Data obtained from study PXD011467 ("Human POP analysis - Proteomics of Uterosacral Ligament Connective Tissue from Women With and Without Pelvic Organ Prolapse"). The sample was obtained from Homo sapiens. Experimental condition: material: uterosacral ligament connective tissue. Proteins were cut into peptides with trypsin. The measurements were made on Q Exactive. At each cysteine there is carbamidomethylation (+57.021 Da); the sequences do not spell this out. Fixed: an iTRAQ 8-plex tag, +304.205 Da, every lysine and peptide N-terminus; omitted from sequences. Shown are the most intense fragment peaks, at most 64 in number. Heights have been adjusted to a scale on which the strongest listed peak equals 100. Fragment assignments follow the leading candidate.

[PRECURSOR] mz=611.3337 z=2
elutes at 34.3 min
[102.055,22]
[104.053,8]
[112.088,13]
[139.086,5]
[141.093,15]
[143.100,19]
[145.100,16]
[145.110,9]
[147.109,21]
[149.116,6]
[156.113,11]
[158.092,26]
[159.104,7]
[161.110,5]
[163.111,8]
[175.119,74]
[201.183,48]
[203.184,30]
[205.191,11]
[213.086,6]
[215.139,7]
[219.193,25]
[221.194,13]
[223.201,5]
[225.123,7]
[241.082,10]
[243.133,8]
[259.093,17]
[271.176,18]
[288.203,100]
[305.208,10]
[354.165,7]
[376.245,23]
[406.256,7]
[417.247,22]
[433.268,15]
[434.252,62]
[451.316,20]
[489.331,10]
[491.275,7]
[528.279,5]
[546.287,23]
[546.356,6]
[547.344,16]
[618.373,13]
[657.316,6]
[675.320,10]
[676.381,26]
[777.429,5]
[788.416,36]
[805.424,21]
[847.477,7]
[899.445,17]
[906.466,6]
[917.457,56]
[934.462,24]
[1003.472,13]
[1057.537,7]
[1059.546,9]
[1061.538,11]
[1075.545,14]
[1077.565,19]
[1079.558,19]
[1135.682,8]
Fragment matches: 288.203 -> y2; 175.119 -> y1; 434.252 -> b1; 788.416 -> y6; 676.381 -> b3; 158.092 -> y1-NH3; 934.462 -> b5; 546.287 -> y4; 102.055 -> imm(E); 417.247 -> y3; 805.424 -> b4; 271.176 -> y2-NH3; 259.093 -> internal EE; 547.344 -> b2; 112.088 -> imm(R-NH3); 241.082 -> internal EE-H2O; 243.133 -> internal LE; 215.139 -> internal LE-CO; 225.123 -> internal LE-H2O; 406.256 -> a1; 906.466 -> a5; 657.316 -> y5-H2O; 528.279 -> y4-H2O; 777.429 -> a4
ID: ELEEELR
Est. probability: 98%
Runners-up: none found
Modifications: only the fixed ones
Chemical formula: C45[13C]7H88N13[15N]O19
Share of listed intensity explained: 50%
Backbone bonds with an ion: 6 of 6
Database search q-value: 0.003
Organism: Homo sapiens
Neutral mass: 1220.653 Da